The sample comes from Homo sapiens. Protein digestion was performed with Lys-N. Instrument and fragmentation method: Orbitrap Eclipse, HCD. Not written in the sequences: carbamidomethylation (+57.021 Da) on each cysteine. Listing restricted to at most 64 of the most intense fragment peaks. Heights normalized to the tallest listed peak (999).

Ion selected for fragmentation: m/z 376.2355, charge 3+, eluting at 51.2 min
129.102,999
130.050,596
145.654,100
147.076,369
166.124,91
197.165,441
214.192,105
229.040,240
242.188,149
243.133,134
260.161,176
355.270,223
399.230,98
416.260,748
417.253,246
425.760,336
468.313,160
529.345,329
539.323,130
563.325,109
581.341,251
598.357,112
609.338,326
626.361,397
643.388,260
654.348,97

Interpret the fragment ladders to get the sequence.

The precursor is at m/z 376.2355, its charge is 3+, and its neutral mass is 1125.685 Da.

y ladder from the C-terminus, baseline water + proton = 19.018:
y1 147.076: +128.058 = Q
y2 260.161: +113.085 = L/I
y3 416.260: +156.099 = R
y4 529.345: +113.085 = L/I
y5 643.388: +114.043 = N
How far from the last y ion to MH+? 483.30 = a gap, not read here

b ladder as read from the N-terminus, with a proton (1.007) as the base:
b2 242.188: +241.181 = a mass that would fit K + L/I
b3 355.270: +113.082 = L/I
b5 598.357: +243.087 = a mass that would fit D + Q, or E + N, or G + W

The complement of y 643.388 lies 129.04 from b 355.270: E

Combined: <gap 241.181>LENLRLQ. These steps give only the mass of each gap. Leu and Ile weigh the same, so both are written L.

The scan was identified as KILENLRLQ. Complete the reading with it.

The gap of 241.181 is KI, calculated 241.179.
Its calculated mass is 1125.687 Da, and the precursor gives 1125.685.

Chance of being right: 99%
Interpreted peaks: 130.050 y1-NH3, 147.076 y1, 214.192 a2, 242.188 b2, 243.133 y2-NH3, 260.161 y2, 355.270 b3, 416.260 y3, 425.760 b7-NH3²⁺, 529.345 y4, 598.357 b5, 626.361 y5-NH3, 643.388 y5